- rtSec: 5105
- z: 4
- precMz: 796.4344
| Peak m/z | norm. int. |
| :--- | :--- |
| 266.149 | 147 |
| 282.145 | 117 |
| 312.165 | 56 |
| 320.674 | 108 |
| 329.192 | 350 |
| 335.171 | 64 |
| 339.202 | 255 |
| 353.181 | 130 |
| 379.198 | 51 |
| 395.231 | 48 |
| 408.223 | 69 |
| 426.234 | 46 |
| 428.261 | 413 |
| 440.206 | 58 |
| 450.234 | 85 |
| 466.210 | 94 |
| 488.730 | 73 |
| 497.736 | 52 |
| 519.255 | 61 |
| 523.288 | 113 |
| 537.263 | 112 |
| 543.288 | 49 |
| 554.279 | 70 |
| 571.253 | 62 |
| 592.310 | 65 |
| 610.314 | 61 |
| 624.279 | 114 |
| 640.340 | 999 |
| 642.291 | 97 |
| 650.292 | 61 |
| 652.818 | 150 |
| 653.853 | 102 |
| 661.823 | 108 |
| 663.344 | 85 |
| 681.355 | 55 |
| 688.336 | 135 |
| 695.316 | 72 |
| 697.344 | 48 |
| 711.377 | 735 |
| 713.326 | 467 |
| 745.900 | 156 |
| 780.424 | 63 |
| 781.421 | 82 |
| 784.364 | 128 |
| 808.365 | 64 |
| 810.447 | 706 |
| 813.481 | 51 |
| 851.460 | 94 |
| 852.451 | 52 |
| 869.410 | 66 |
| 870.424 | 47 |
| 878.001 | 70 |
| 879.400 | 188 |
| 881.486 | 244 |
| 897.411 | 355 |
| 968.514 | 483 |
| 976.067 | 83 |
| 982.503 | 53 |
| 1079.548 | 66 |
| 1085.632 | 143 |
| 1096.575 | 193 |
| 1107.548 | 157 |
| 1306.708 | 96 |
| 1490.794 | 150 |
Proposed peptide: SPIFFNYLYSPVEVEALKPNVNVSSLKK
Confidence: high
Formula: C150H232N34O42 | Cleavages seen: 7 of 27 | Organism: Mus musculus
Peak annotations: 592.310: b5, 688.336: b6-H2O, 813.481: y15++, 869.410: b7, 878.001: y16++, 976.067: y18++, 982.503: b8, 1085.632: y10, 1490.794: y26-H2O++

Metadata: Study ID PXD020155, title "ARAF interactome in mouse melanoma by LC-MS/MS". The sample is from Mus musculus. Sample details: strain: NRAS-mutated mouse melanoma cells; material: cultured melanoma cells; medium: HAM F-12 with 10% fetal bovine serum; extract: anti-ARAF immunoprecipitation, on-bead tryptic digest. The proteins were cleaved with trypsin. The spectra come from Q Exactive HF-X, and fragmentation was by HCD.